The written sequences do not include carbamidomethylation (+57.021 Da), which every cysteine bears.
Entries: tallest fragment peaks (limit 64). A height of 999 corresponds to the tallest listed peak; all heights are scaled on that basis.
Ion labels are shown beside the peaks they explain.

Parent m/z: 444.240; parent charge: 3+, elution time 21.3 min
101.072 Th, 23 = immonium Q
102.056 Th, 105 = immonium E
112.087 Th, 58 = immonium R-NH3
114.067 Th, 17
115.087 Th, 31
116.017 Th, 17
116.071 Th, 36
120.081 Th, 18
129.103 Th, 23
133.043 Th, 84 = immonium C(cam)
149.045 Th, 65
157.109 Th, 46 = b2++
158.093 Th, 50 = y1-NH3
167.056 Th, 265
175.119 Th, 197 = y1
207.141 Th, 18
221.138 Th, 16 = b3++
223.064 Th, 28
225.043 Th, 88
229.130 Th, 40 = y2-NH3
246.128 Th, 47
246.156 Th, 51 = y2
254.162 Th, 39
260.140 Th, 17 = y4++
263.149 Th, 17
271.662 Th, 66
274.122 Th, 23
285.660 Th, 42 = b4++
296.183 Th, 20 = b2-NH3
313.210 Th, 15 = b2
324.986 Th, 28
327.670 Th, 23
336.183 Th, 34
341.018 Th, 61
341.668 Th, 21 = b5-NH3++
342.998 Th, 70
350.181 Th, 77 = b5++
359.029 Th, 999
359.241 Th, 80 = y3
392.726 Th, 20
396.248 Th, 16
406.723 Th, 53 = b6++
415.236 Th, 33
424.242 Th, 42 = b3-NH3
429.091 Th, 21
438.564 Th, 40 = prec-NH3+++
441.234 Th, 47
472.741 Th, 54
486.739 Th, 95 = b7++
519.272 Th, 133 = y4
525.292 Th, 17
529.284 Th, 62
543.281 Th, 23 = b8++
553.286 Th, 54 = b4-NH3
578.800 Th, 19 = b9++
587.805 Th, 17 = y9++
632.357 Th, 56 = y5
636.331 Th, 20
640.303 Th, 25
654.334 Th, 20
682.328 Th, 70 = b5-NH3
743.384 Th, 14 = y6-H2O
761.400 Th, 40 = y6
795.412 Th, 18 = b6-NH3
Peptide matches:
1. RRQEELCLAR (confidence 99%)
Elemental formula: C53H95N21O17S; Calculated mass: 1329.6936 Da; Share of listed intensity explained: 41%; Bond coverage: 9 of 9; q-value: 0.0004; Neutral mass: 1329.698 Da; Residues the ladder does not order: none

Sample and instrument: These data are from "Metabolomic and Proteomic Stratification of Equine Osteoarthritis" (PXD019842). Sampled organism(s): Equus caballus. The sample: material: synovial fluid; extract: native (no depletion). The protease here was trypsin. Which instrument? Q Exactive.